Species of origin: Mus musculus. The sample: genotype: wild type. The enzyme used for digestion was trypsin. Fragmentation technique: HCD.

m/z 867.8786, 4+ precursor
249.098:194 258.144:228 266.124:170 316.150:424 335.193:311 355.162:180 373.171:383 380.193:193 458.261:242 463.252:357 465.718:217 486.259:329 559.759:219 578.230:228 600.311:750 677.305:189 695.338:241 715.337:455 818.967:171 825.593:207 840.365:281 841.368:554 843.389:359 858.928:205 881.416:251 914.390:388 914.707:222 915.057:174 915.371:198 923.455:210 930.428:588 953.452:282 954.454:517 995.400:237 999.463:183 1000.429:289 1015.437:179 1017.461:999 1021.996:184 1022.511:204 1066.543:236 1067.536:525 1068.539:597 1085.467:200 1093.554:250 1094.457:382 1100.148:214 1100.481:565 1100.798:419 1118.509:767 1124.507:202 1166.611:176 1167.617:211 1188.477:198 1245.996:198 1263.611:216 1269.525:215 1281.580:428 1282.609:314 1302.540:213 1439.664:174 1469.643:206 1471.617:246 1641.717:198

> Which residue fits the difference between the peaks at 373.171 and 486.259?
They sit 113.088 apart, and that matches leucine or isoleucine (L/I) (residue mass 113.084).

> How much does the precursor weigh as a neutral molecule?
Multiplying (m/z − 1.00728) by 4 gives a neutral mass of 3467.485 Da.

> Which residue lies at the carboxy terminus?
It is lysine (K).

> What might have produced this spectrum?
  GISDLIEHLDC[+57.0215]ADSDKDDSTYTSSQDHQTSK, probability 0.99

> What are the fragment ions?
258.144: b3, 266.124: int. HQ, 316.150: int. ISD, 335.193: y3, 355.162: b4-H2O, 373.171: b4, 380.193: int. IEH, 458.261: a5, 463.252: y4, 465.718: y8++, 486.259: b5, 559.759: y10++, 600.311: y5, 715.337: y6, 843.389: y7, 914.390: y16++, 930.428: y8, 999.463: y9-H2O, 1000.429: b18++, 1015.437: y18++, 1017.461: y9, 1085.467: b20-H2O++, 1093.554: b10, 1094.457: b20++, 1100.148: y29+++, 1100.481: y10-H2O, 1118.509: y10, 1188.477: y21++, 1245.996: y22++, 1281.580: y11, 1302.540: y23++, 1439.664: b13, 1469.643: y13, 1641.717: b15

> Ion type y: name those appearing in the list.
y3, y4, y5, y6, y7, y8, y9, y10, y11, y13, y16, y18, y21, y22, y23 and y29.